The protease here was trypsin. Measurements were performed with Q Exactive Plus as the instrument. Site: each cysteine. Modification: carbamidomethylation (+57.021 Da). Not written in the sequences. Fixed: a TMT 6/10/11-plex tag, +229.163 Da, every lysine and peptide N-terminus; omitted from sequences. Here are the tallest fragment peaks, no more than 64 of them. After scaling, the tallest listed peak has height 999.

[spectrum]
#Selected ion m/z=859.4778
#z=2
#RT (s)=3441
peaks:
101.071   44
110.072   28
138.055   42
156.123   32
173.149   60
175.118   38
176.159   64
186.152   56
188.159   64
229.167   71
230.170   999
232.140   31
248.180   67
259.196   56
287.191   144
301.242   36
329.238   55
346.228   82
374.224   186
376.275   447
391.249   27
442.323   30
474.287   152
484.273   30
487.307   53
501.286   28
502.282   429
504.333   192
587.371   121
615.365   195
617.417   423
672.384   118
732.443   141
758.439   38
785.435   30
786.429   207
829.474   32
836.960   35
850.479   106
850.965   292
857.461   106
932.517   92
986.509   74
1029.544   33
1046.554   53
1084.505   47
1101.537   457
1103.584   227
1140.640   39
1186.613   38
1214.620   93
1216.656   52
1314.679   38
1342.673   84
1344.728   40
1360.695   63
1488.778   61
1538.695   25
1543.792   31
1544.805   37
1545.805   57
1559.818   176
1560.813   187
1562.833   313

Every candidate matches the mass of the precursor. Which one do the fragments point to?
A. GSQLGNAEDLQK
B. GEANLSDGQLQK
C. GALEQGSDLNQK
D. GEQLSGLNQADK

GSQLGNAEDLQK, listed as A.

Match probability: 99%
Fragment matches:
m/z 101.071: imm(Q)
m/z 230.170: cleaved tag
m/z 259.196: a1
m/z 287.191: b1
m/z 346.228: a2
m/z 374.224: b2
m/z 376.275: y1
m/z 474.287: a3
m/z 484.273: b3-H2O
m/z 487.307: y2-NH3
m/z 502.282: b3
m/z 504.333: y2
m/z 587.371: a4
m/z 615.365: b4
m/z 617.417: y3
m/z 672.384: b5
m/z 732.443: y4
m/z 758.439: a6
m/z 786.429: b6
m/z 829.474: a7
m/z 850.479: precursor-H2O++
m/z 850.965: precursor-NH3++
m/z 857.461: b7
m/z 932.517: y6
m/z 986.509: b8
m/z 1029.544: y7-NH3
m/z 1046.554: y7
m/z 1084.505: b9-NH3
m/z 1101.537: b9
m/z 1103.584: y8
m/z 1214.620: b10
m/z 1216.656: y9
m/z 1314.679: a11
m/z 1342.673: b11
m/z 1344.728: y10